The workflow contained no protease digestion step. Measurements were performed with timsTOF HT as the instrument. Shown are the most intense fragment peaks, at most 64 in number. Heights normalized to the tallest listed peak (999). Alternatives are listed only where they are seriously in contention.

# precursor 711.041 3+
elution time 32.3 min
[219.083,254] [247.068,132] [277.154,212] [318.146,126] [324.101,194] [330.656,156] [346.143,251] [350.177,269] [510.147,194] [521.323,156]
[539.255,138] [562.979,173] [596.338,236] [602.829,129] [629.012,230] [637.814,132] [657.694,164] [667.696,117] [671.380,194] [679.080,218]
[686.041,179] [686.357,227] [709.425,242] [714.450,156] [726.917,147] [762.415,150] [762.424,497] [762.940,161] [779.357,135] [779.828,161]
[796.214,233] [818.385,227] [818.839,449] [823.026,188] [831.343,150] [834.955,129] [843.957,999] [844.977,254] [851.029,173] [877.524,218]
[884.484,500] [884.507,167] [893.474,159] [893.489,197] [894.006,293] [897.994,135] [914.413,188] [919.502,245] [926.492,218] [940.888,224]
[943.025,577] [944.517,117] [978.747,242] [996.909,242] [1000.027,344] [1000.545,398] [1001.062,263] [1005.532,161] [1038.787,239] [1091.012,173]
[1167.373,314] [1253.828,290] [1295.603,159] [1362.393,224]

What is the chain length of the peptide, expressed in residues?
Peptide length = 19 residues.

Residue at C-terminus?
Glycine [G].

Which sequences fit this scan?
MDVVYALKRQGRTLYGFGG
Confidence: 99%
Could also be: -

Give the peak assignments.
y15++ 843.957
y17++ 943.025
y16-H2O++ 884.484
y14++ 762.424
y18++ 1000.545
b17++ 1000.027
a2 219.083
b3 346.143
b16++ 926.492
y16++ 893.489
y13++ 726.917
b15++ 897.994
b10++ 602.829
y15-H2O++ 834.955
a3 318.146

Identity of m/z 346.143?
The ion observed at m/z 346.143 is b3. It represents the first 3 residues (MDV), charge 1+.